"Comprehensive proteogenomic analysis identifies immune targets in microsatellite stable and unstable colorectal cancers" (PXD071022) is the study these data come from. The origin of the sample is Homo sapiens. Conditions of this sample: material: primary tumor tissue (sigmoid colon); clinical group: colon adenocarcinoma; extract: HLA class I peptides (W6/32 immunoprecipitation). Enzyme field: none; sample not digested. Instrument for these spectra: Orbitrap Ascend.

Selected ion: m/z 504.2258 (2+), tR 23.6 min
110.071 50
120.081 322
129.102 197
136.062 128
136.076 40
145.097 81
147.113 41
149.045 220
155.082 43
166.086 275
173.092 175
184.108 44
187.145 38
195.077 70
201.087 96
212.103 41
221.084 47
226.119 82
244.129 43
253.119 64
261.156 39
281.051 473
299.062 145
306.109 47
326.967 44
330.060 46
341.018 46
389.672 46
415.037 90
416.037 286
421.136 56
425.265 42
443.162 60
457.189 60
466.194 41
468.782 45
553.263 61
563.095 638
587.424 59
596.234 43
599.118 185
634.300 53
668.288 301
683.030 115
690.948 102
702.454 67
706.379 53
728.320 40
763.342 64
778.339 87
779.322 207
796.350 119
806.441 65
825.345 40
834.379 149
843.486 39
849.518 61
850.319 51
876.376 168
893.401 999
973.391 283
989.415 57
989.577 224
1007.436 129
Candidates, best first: {"NPQDKDGSF": 0.99}
Modified residues: none; Molecular formula: C42H62N12O17; Monoisotopic mass: 1006.4356 Da; Intensity explained: 35%; Bonds covered: 6 of 8; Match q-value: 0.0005; Protein match: Polymeric immunoglobulin receptor (PIGR, P01833); Order not shown by the fragments: K5-G7
Peak labels:
m/z 893.40: y8
m/z 120.08: imm(F)
m/z 668.29: y6
m/z 166.09: y1
m/z 779.32: y7-NH3
m/z 876.38: y8-NH3
m/z 796.35: y7
m/z 778.34: y7-H2O
m/z 195.08: b2-NH3
m/z 253.12: y2
m/z 553.26: y5
m/z 389.67: y7-H2O 2+
m/z 184.11: a2
m/z 212.10: b2
m/z 825.35: b8-NH3